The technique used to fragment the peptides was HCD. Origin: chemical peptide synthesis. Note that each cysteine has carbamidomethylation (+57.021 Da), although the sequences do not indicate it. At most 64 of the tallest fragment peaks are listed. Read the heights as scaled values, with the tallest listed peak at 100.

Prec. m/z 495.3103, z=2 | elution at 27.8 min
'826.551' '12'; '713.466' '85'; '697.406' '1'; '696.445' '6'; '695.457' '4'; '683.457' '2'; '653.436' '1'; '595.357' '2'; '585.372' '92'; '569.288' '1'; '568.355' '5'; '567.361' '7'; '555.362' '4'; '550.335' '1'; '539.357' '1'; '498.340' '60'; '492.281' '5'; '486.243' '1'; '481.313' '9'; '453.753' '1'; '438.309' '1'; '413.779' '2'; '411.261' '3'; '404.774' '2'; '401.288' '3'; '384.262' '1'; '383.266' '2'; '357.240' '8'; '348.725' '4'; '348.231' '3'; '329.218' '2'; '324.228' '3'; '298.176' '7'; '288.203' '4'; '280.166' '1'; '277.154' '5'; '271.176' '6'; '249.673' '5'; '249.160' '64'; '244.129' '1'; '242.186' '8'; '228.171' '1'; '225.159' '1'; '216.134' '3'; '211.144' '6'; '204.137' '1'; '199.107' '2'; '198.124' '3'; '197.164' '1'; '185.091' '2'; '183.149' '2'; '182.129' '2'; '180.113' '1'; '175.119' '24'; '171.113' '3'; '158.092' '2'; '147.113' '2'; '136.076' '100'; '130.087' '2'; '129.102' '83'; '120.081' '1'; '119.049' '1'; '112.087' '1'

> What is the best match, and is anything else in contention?
YLKSPLIR
Conf.: 0.99

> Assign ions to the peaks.
m/z 136.076: Imm-Y
m/z 585.372: y5
m/z 713.466: y6
m/z 249.160: a2
m/z 498.340: y4
m/z 175.119: y1
m/z 826.551: y7
m/z 481.313: y4-NH3
m/z 242.186: int LK
m/z 357.240: y6++
m/z 567.361: y5-H2O
m/z 298.176: int SPL
m/z 696.445: y6-NH3
m/z 211.144: int PL
m/z 271.176: y2-NH3
m/z 249.673: y4++
m/z 492.281: b4
m/z 277.154: b2
m/z 288.203: y2
m/z 348.725: y6-NH3++
m/z 695.457: y6-H2O
m/z 324.228: int PLI
m/z 216.134: int KS
m/z 198.124: int KS-H2O
m/z 411.261: int SPLI
m/z 401.288: y3
m/z 348.231: y6-H2O++
m/z 404.774: y7-H2O++
m/z 158.092: y1-NH3
m/z 183.149: int PL-CO
m/z 329.218: int LKS
m/z 413.779: y7++
m/z 185.091: int SP
m/z 384.262: y3-NH3
m/z 280.166: int SPL-H2O
m/z 112.087: Imm-R-NH3

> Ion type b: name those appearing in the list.
b2 and b4.